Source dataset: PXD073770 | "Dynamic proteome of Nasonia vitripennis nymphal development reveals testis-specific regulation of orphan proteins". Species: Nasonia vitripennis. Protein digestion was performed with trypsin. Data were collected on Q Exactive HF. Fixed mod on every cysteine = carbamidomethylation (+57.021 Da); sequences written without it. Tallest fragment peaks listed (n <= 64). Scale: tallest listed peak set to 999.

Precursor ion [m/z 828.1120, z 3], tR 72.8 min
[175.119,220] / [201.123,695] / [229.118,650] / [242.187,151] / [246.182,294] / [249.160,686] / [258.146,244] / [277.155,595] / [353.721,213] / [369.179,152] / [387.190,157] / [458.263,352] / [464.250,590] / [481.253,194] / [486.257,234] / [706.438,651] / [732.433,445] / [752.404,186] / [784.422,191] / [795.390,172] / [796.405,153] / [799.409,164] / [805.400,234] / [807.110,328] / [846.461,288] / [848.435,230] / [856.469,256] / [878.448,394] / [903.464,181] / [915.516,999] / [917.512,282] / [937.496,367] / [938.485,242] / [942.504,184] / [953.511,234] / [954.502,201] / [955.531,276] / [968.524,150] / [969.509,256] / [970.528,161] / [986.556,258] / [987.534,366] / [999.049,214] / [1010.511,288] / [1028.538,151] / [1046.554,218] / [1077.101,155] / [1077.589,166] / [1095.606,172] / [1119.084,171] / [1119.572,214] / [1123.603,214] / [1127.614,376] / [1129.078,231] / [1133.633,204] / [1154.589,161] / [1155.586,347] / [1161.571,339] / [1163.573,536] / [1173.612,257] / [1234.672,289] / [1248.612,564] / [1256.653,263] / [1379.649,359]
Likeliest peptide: unidentified
Neutral mass: 2481.314 Da